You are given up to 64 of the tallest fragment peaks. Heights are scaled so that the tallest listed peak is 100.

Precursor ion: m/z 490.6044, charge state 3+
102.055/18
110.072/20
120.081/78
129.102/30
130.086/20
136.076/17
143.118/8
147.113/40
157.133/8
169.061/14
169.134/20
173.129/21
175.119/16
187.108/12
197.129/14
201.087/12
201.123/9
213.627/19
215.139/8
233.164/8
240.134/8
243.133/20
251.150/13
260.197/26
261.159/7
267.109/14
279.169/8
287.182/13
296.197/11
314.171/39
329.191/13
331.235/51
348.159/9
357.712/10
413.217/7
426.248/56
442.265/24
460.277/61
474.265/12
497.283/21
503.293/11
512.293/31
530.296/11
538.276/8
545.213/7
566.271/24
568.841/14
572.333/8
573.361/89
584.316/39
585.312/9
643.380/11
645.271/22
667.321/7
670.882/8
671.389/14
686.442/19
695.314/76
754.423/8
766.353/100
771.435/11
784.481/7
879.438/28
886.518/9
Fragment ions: a1 = 102.055, immonium H = 110.072, immonium F = 120.081, y1-H2O = 129.102, y1-NH3 = 130.086, y1 = 147.113, b2-H2O = 169.061, internal EA = 201.087, internal LE-CO = 215.139, internal FL-CO = 233.164, internal LE = 243.133, internal LH = 251.150, y2 = 260.197, internal FL = 261.159, internal HE = 267.109, y5++ = 287.182, internal EAI = 314.171, y3 = 331.235, b6-H2O++ = 348.159, y4-H2O = 442.265, y4 = 460.277, y9-H2O++ = 503.293, y9++ = 512.293, b5-H2O = 566.271, y10++ = 568.841, y5 = 573.361, y12++ = 670.882, y6 = 686.442, b6-H2O = 695.314, b7-H2O = 766.353, b8-H2O = 879.438, y8 = 886.518
First choice: EGFLHEAILEALK, probability 99%
Modified residues: none; Share of listed intensity explained: 67%; Measured neutral mass: 1468.791 Da; Order taken from the database: G2-F3, E6-A7

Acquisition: The sample was obtained from Psylliodes chrysocephalus. Sample conditions: material: whole body, adult females (pool of 4). Proteolysis was carried out with trypsin. How were the spectra acquired? On Q Exactive, using HCD.